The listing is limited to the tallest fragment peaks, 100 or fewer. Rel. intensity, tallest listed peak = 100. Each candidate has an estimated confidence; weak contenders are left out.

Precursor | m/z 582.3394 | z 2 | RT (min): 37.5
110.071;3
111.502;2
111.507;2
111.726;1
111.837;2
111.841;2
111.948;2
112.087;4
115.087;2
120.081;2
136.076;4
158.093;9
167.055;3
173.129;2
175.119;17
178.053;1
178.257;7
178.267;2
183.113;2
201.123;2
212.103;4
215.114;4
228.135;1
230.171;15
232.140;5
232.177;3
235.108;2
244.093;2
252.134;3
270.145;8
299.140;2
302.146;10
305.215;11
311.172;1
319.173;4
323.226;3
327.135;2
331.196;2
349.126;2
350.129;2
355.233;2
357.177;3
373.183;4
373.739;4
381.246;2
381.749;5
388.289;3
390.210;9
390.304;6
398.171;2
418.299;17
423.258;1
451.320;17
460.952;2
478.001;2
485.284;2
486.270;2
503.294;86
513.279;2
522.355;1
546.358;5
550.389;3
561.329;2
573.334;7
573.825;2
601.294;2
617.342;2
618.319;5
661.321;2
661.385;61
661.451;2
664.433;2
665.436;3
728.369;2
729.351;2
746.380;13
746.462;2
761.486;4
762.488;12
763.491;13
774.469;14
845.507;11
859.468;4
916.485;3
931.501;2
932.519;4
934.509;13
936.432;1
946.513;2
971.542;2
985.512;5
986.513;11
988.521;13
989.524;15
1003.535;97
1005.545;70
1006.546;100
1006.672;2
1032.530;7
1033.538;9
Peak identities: y(1) 175.119; y(2) 232.140; y(3) 319.173; y(4) 390.210; y(5) 503.294; y(6) 618.319; y(7) 746.380; b(1) 418.299; b(2) 546.358; b(3) 661.385; b(4) 774.469; b(5) 845.507; y(1)-NH3 158.093; y(2)-NH3 215.114; y(3)-NH3 302.146; y(4)-NH3 373.183; y(5)-H2O 485.284; y(5)-NH3 486.270; y(6)-NH3 601.294; y(7)-H2O 728.369; y(7)-NH3 729.351; b(7)-H2O 971.542; a(1) 390.304; parent-H2O(2+) 573.334; parent-NH3(2+) 573.825; internal QDI 357.177; immonium R-NH3 112.087; cleaved tag 305.215
ID: [+304.2071]-LQDIASGR 0.99
Theoretical neutral mass: 1162.6631 Da | Precursor error: +1.0 ppm | Measured neutral mass: 1162.664 Da | Residues the ladder does not order: none

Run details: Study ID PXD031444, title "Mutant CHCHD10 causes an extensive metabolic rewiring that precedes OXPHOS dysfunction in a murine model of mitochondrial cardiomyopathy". The material is from Mus musculus. Sample conditions: material: heart. Proteolytic enzyme: trypsin. Which instrument and fragmentation? Orbitrap Fusion Lumos and HCD.